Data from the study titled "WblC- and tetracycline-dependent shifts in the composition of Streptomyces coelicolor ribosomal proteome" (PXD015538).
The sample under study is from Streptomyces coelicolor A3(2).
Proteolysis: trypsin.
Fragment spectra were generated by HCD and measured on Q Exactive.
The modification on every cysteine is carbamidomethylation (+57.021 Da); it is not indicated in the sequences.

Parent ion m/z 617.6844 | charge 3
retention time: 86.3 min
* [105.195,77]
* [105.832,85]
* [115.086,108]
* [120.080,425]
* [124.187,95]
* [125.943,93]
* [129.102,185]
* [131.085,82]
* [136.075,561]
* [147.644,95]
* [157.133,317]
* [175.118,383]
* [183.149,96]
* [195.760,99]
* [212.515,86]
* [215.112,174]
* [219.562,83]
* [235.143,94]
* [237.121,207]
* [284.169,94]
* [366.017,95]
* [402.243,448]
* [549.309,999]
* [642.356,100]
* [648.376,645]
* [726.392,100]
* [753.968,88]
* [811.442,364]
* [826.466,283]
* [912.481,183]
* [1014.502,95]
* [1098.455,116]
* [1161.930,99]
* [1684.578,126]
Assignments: y1+ (175.118), y4+ (402.243), y5+ (549.309), y6+ (648.376), y7+ (811.442), y8+ (912.481), b5+ (642.356), b7+ (826.466), y2-NH3+ (215.112), imm(F) (120.080), imm(Y) (136.075)
Best match: EKRVEIALTYVFGIGR
Confidence: 98%
PTMs: none | Formula: C85H139N23O23 | Calculated mass: 1850.0414 Da | Precursor mass error: -5.4 ppm | Cleavages seen: 8 of 15 | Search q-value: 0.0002 | Protein: Small ribosomal subunit protein uS13 (rpsM, O86773) | Location: 12-27 | Species: Streptomyces coelicolor | Observed mass: 1850.031 Da | Residues the ladder does not order: E1-E5, I6-A7, G13-G15